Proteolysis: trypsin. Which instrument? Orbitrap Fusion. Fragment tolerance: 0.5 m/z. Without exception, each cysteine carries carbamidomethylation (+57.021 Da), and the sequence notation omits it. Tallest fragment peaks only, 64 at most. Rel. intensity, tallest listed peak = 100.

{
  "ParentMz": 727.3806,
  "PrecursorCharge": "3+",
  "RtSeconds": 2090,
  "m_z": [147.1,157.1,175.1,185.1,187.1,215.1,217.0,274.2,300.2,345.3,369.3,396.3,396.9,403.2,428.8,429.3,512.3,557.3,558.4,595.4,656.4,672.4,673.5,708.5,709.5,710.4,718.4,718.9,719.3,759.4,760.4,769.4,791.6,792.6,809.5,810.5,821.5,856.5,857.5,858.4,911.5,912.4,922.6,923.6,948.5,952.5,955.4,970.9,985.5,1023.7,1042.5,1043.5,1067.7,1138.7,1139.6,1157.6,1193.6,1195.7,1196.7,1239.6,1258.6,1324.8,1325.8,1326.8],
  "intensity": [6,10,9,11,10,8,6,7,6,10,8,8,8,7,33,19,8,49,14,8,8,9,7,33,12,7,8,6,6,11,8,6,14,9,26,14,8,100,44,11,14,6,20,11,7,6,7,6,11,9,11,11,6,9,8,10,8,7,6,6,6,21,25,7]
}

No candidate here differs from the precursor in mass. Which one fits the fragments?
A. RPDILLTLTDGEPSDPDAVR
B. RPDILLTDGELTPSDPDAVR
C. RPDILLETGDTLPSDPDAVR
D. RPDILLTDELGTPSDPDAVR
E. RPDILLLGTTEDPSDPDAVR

A

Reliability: near certain
Fragment annotation: y_1 at 175.1; b_3^2+ at 185.1; y_2 at 274.2; y_3 at 345.3; b_3 at 369.3; y_8^2+ at 428.8; b_9^2+ at 512.3; y_5 at 557.3; y_5 13C at 558.4; b_5 at 595.4; y_6 at 672.4; b_6 at 708.5; b_6 13C at 709.5; y_7 at 759.4; b_7-H2O at 791.6; b_7 at 809.5; b_7 13C at 810.5; y_8 at 856.5; y_8 13C at 857.5; b_8 at 922.6; b_8 13C at 923.6; y_9 at 985.5; b_9 at 1023.7; y_10 at 1042.5; b_10 at 1138.7; b_10 13C at 1139.6; y_11 at 1157.6; b_11 at 1195.7; b_11 13C at 1196.7; y_12 at 1258.6; b_12 at 1324.8